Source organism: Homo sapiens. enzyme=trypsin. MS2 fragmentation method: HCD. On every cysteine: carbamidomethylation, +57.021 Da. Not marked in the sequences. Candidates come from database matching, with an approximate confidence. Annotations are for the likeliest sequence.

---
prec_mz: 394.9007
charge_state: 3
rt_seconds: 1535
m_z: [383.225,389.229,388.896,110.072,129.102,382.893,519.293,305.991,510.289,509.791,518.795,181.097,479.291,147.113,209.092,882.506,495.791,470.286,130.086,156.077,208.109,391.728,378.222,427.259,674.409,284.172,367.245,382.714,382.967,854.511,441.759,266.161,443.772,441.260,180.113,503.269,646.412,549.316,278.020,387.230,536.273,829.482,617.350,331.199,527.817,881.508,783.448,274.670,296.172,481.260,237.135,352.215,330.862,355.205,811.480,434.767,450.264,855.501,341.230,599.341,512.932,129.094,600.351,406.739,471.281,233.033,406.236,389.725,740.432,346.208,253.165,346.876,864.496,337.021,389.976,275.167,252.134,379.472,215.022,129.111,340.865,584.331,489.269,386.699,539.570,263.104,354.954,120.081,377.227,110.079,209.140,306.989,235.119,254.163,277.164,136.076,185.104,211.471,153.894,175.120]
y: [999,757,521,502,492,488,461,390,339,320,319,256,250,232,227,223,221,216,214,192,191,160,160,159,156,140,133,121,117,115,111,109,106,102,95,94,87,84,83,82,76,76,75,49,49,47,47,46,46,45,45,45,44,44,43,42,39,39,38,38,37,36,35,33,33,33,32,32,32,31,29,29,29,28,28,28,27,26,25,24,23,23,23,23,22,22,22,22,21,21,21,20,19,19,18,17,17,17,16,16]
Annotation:
y1+ +K 147.113
y2+ +H 284.172
y5+ +PHV 617.350
y6++ +R 387.230
y7++ +L 443.772
y8++ +A 479.291
y9++ +P 527.817
y9+++ 352.215
b8++ 450.264
b9++ +H 518.795
y1-H2O+ 129.102
y1-NH3+ 130.086
y2-H2O+ 266.161
y4-NH3+ 503.269
b2-H2O+ 208.109
b2-NH3+ 209.092
b5-NH3+ 549.316
b5-H2O++ 274.670
b7-H2O++ 391.728
b8-H2O+ 881.508
b8-H2O++ 441.260
b9-H2O++ 509.791
precursor-H2O+++ 388.896
internal HV-CO 209.140
internal PH 235.119
internal HV 237.135
internal RP 254.163
internal ALR 341.230
internal LRP 367.245
imm. H 110.072
b8-H2O++ 13C 441.759
b9-H2O++ 13C 510.289
Hits:
1. QPALRPHVHK (confident)
Modified residues: none
Molecular formula: C53H87N19O12
Calculated mass: 1181.6782 Da
Bonds covered: 7 of 9
Stretches of unproven order: P6-V8